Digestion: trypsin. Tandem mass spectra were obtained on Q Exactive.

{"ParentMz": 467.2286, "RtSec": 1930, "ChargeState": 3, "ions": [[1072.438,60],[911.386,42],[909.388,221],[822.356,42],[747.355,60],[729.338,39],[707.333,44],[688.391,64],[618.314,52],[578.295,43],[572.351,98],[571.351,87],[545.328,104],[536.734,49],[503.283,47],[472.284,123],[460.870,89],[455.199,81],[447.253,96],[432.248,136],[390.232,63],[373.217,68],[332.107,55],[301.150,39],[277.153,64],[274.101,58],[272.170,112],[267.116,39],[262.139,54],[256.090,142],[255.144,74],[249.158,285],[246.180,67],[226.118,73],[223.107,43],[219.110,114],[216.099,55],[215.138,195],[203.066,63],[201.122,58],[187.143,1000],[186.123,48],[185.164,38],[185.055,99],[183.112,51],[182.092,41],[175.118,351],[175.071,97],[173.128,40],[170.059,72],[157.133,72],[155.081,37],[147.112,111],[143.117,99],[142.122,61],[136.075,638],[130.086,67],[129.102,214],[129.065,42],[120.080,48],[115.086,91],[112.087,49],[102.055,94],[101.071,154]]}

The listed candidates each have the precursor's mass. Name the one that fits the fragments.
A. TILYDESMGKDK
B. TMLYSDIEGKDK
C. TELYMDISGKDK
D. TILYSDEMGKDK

D, that is, TILYSDEMGKDK.

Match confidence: 0.99
Peaks accounted for:
m/z 147.112: y1
m/z 262.139: y2
m/z 390.232: y3
m/z 447.253: y4
m/z 578.295: y5
m/z 707.333: y6
m/z 822.356: y7
m/z 909.388: y8
m/z 455.199: y8(2+)
m/z 1072.438: y9
m/z 536.734: y9(2+)
m/z 215.138: b2
m/z 129.102: y1-18
m/z 130.086: y1-17
m/z 187.143: a2
m/z 301.150: int GKD
m/z 332.107: int SDE
m/z 102.055: imm. E
m/z 136.075: imm. Y